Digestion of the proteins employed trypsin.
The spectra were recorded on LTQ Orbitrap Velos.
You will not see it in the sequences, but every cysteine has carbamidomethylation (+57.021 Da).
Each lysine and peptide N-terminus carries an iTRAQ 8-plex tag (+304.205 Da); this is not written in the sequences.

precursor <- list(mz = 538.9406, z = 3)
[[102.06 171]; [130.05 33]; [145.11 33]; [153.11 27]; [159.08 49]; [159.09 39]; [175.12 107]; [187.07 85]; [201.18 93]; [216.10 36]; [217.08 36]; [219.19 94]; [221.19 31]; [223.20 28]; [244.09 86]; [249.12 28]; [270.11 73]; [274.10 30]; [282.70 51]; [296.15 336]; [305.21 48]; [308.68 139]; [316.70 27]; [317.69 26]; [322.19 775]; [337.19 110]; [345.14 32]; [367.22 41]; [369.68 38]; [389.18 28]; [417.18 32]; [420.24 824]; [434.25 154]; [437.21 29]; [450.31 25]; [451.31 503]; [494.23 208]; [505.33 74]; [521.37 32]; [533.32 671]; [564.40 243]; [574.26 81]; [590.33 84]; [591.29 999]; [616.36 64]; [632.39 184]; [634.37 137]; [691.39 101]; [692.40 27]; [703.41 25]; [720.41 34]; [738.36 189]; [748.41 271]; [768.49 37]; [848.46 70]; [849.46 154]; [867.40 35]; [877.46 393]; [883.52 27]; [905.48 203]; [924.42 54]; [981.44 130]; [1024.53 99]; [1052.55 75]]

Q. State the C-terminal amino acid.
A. That is arginine (R).

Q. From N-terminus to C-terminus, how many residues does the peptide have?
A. Residue count: 12.

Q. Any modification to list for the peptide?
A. No reportable modification.

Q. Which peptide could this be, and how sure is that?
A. DITGGEFPGDFR
ID confidence: 99%

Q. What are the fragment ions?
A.
591.29,y5
420.24,b1
322.19,y2
533.32,b2
877.46,b6
296.15,y5++
748.41,b5
494.23,y4
738.36,y6
102.06,immonium E
849.46,a6
634.37,b3
981.44,y9
175.12,y1
691.39,b4
1024.53,b7
244.09,internal-GGE
187.07,internal-GE
574.26,y5-NH3
505.33,a2
270.11,internal-PGD
616.36,b3-H2O
924.42,y8
159.08,internal-TG
305.21,whole tag
369.68,y6++
216.10,internal-TGG
867.40,y7
345.14,internal-TGGE
417.18,internal-FPGD
437.21,y3

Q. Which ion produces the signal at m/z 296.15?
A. The annotation at m/z 296.15 is y5++, which stands for the last 5 residues (PGDFR), charge 2+.

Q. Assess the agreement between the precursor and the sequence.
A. The error is +0.5 ppm, given a calculated m/z of 538.9404.

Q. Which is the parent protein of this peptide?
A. Fucoxanthin-chlorophyll a-c binding protein F, chloroplastic (FCPF, Q41094), residues 136 to 147; the same sequence is also encoded elsewhere (other genes: 1).